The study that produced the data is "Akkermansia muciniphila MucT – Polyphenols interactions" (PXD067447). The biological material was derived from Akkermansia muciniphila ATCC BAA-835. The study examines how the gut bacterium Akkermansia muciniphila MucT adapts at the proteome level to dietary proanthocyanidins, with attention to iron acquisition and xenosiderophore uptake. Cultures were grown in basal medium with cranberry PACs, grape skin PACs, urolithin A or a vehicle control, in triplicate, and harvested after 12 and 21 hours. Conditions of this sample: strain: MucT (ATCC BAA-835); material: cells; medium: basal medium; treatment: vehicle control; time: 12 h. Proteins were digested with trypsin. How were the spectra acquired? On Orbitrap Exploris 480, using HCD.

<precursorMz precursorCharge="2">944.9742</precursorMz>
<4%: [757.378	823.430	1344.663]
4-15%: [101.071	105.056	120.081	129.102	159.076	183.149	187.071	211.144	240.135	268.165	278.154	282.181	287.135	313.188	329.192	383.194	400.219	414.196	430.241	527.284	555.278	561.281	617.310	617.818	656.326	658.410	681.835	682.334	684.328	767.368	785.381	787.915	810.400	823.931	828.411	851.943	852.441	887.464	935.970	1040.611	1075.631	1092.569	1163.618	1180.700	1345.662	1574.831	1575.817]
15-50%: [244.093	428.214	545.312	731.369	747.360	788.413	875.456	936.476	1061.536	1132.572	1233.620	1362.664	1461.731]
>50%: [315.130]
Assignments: a2 at 159.076, b2 at 187.071, b3 at 244.093, a4 at 287.135, int(AGAI) at 313.188, b4 at 315.130, y3 at 329.192, a5 at 400.219, b5 at 428.214, y4 at 430.241, b6 at 527.284, y5 at 561.281, y10++ at 617.310, y10++ 13C at 617.818, b7 at 656.326, y11++ at 681.835, y11++ 13C at 682.334, y12++ at 731.369, y6 at 747.360, b8 at 757.378, y13++ at 787.915, y13++ 13C at 788.413, b9-H2O at 810.400, y14++ at 823.430, y14++ 13C at 823.931, b9 at 828.411, y15++ at 851.943, y15++ 13C at 852.441, y7 at 875.456, y16++ at 887.464, precursor-H2O++ at 935.970, y8 at 1061.536, y9 at 1132.572, y10 at 1233.620, y11-H2O at 1344.663, y11-H2O 13C at 1345.662, y11 at 1362.664, y12 at 1461.731
Best match: DAGAIVETAWKWMTGPR (confident, 99%)
PTMs: none | Calculated monoisotopic mass: 1887.9302 Da | Precursor error: +2.0 ppm | Matched intensity: 77% | Cleavages seen: 14 of 16 | Source protein: UDP-glucose 4-epimerase (Amuc_1125, B2UR66) | Location: 309-325 | Order taken from the database: G15-R17